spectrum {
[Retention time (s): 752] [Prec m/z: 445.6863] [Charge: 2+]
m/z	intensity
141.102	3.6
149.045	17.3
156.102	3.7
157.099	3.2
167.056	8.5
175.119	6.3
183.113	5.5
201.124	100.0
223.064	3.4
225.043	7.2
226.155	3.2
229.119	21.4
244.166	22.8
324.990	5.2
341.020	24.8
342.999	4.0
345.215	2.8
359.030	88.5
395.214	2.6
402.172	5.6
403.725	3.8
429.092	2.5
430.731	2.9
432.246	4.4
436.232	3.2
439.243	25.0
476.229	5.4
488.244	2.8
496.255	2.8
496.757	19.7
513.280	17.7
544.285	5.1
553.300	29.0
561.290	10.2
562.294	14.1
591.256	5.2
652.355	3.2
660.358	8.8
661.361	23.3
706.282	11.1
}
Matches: {"SPDDWDR": "strong, 90%"}
PTMs: none
Chemical formula: C37H51N11O15
Monoisotopic mass: 889.3566 Da
Intensity explained: 7%
Bond coverage: 5 of 6
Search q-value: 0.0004
Neutral mass: 889.358 Da
Ion assignments:
706.282,y(5)
175.119,y(1)
402.172,y(6)(2+)
476.229,y(3)
591.256,y(4)
157.099,a(2)

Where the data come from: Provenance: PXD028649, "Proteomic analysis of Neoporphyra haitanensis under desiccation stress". The sample was taken from Pyropia haitanensis. Freeze-dried thalli lysed in SDT buffer, acetone-precipitated, trypsin-digested, desalted; peptides fractionated and analysed by nano-LC (Easy-nLC 1200, PepMap C18) MS/MS on an Orbitrap Fusion Lumos; label-free quantification. Recorded for this sample: material: thalli; treatment: desiccation to 5% relative water content. The digest was prepared with trypsin. Instrument: Orbitrap Fusion Lumos, HCD.